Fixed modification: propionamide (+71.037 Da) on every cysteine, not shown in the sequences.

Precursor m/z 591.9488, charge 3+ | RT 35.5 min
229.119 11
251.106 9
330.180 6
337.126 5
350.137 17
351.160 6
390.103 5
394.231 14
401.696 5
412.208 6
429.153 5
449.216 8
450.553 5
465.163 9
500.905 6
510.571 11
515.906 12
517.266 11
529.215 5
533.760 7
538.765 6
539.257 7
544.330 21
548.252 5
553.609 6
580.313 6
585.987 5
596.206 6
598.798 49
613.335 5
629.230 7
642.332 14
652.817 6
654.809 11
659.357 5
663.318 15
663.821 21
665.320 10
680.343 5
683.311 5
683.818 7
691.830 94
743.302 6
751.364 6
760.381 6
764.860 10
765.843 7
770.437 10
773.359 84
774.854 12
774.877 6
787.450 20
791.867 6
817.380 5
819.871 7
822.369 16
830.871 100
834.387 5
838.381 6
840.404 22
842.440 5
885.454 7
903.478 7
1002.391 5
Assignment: IDYGEYMDKN[Deamidated]NVRR 90%; or IDYGEYMDKNN[Deamidated]VRR 10%
Mods: deamidation on N10; Chemical formula: C75H116N22O26S; Calculated mass: 1772.8152 Da; Precursor mass error: +5.3 ppm; Explained intensity: 68%; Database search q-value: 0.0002; Source protein: Single-stranded DNA-binding protein, mitochondrial (SSBP1, Q04837); Protein's organism: Homo sapiens; Observed mass: 1772.825 Da; Order taken from the database: M7-D8, N11-R14
Marked peaks under the best match:
229.119 11 <b(2)>
251.106 9 <?>
330.180 6 <y(5)++>
337.126 5 <?>
350.137 17 <int. YGE>
351.160 6 <?>
390.103 5 <?>
394.231 14 <y(6)++>
401.696 5 <?>
412.208 6 <?>
429.153 5 <?>
449.216 8 <?>
450.553 5 <?>
465.163 9 <int. DYGE>
500.905 6 <?>
510.571 11 <?>
515.906 12 <y(12)+++>
517.266 11 <y(8)++>
529.215 5 <?>
533.760 7 <?>
538.765 6 <?>
539.257 7 <?>
544.330 21 <y(4)>
548.252 5 <?>
553.609 6 <?>
580.313 6 <?>
585.987 5 <?>
596.206 6 <?>
598.798 49 <y(9)++>
613.335 5 <?>
629.230 7 <?>
642.332 14 <y(5)-NH3>
652.817 6 <?>
654.809 11 <y(10)-NH3++>
659.357 5 <y(5)>
663.318 15 <y(10)++>
663.821 21 <y(10)++ iso1>
665.320 10 <?>
680.343 5 <?>
683.311 5 <y(11)-NH3++>
683.818 7 <y(11)-NH3++ iso1>
691.830 94 <y(11)++>
743.302 6 <?>
751.364 6 <?>
760.381 6 <?>
764.860 10 <y(12)-NH3++>
765.843 7 <?>
770.437 10 <y(6)-NH3>
773.359 84 <y(12)++>
774.854 12 <?>
774.877 6 <?>
787.450 20 <y(6)>
791.867 6 <?>
817.380 5 <?>
819.871 7 <?>
822.369 16 <y(13)-NH3++>
830.871 100 <y(13)++>
834.387 5 <?>
838.381 6 <?>
840.404 22 <?>
842.440 5 <?>
885.454 7 <y(7)-NH3>
903.478 7 <?>
1002.391 5 <?>

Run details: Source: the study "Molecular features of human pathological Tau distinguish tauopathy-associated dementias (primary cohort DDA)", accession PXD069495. Sample species: Homo sapiens. enzyme=trypsin. The instrument was timsTOF Pro.